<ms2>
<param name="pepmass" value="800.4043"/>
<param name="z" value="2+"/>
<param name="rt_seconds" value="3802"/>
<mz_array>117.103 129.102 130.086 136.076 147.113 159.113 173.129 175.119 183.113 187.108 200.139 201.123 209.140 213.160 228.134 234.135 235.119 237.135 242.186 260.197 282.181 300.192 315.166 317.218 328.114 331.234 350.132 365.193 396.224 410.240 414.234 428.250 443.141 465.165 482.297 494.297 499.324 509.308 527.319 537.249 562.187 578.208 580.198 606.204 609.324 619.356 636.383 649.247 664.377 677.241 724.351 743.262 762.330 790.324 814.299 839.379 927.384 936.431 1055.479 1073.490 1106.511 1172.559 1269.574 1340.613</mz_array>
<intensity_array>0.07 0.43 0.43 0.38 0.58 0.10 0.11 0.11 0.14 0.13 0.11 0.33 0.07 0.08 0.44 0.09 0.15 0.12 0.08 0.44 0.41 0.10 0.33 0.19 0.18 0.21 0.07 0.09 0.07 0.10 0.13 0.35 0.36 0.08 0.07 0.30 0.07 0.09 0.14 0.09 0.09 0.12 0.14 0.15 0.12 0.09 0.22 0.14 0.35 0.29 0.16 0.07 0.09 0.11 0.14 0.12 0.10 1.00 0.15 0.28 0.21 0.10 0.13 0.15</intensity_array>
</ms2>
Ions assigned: 129.102: y1-H2O, 130.086: y1-NH3, 136.076: imm(Y), 147.113: y1, 159.113: int. SV-CO, 173.129: a2, 183.113: b2-H2O, 187.108: int. SV, 200.139: int. VQ-CO, 201.123: b2, 209.140: int. VH-CO, 228.134: int. VQ, 235.119: int. HP, 237.135: int. VH, 242.186: y2-H2O, 260.197: y2, 282.181: b3-H2O, 300.192: b3, 315.166: int. SVQ, 328.114: int. PDD, 331.234: y3, 350.132: int. DYA, 365.193: int. QVH, 410.240: b4-H2O, 414.234: int. SVQV, 428.250: b4, 443.141: int. PDDD, 494.297: y4, 499.324: a5, 509.308: b5-H2O, 527.319: b5, 537.249: y9²⁺, 606.204: int. PDDDY, 609.324: y5, 636.383: a6, 664.377: b6, 677.241: int. PDDDYA, 724.351: y6, 839.379: y7, 936.431: y8, 1055.479: y9-H2O, 1073.490: y9, 1106.511: b10, 1172.559: y10, 1269.574: b11, 1340.613: b12
Potential peptides:
1. LSVQVHPDDDYALK	0.99
Modifications: none | Precursor error: +0.0 ppm | Share of listed intensity explained: 85% | Bond coverage: 12 of 13 | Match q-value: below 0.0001 | Neutral mass: 1598.794 Da | Order not fixed by the main ion series: L1-S2

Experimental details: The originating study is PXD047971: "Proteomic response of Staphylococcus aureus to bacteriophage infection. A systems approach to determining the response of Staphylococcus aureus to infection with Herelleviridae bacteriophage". The origin of the sample is Staphylococcus aureus. Digestion protease: trypsin. Which instrument? Q Exactive HF.